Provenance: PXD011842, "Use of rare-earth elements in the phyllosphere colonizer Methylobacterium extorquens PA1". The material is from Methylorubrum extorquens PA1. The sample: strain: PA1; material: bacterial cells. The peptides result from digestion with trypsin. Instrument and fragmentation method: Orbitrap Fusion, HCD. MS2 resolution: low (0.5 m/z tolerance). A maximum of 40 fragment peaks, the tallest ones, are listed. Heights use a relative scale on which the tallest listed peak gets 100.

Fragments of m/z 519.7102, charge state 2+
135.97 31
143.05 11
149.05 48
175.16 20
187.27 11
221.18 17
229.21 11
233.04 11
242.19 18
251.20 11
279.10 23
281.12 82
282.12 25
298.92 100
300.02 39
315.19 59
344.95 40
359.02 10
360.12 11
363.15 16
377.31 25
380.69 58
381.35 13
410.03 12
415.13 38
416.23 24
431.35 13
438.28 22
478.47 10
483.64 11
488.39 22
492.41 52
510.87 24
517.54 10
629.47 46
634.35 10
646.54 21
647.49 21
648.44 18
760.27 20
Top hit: YDMHDMAR, probability 99%
Elemental formula: C42H63N13O14S2; Calculated monoisotopic mass: 1037.4059 Da; Matched intensity: 36%; Bond coverage: 6 of 7; Precursor neutral mass: 1037.406 Da; Order not shown by the fragments: M6-A7
Peak annotations:
* 175.16 = y1
* 377.31 = y3
* 492.41 = y4
* 629.47 = y5
* 315.19 = y5++
* 760.27 = y6
* 380.69 = y6++
* 438.28 = y7++
* 279.10 = b2
* 410.03 = b3
* 229.21 = y2-NH3
* 251.20 = a2
* 510.87 = precursor-H2O++